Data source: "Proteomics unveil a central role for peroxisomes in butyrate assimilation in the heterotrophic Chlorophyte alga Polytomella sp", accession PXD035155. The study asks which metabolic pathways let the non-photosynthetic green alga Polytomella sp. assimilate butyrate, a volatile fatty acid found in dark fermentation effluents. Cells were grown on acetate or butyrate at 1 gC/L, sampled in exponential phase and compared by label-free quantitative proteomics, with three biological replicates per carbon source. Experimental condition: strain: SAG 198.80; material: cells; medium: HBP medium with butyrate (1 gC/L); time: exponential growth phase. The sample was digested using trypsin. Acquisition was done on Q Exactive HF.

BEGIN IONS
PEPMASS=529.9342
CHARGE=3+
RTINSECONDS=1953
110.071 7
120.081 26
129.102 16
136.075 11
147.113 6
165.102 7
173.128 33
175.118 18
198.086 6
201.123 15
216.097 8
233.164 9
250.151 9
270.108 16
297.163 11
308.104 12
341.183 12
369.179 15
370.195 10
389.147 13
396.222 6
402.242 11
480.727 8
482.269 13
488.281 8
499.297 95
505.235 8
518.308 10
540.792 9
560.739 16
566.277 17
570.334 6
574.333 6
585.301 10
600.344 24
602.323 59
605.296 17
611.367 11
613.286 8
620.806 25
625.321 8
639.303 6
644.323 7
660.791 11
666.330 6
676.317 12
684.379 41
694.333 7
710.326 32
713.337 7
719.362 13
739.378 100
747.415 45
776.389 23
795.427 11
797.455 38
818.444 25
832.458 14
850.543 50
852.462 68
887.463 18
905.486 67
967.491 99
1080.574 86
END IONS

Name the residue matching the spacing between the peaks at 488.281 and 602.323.
The gap equals 114.042 and corresponds to asparagine (N), which has a residue mass of 114.043.

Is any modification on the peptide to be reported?
Yes, this peptide has carbamidomethylation on C4.

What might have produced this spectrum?
TVFC[Carbamidomethyl]LDLHNEAIR
Confidence in the match: near certain

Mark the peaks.
175.12 y1 | 488.28 y4 | 602.32 y5 | 739.38 y6 | 370.20 y6++ | 852.46 y7 | 967.49 y8 | 1080.57 y9 | 540.79 y9++ | 620.81 y10++ | 201.12 b2 | 585.30 y5-NH3 | 173.13 a2 | 308.10 int. FC[Carbamidomethyl] | 389.15 int. C[Carbamidomethyl]LD | 110.07 H immonium | 120.08 F immonium

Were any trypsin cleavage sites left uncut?
No missed sites.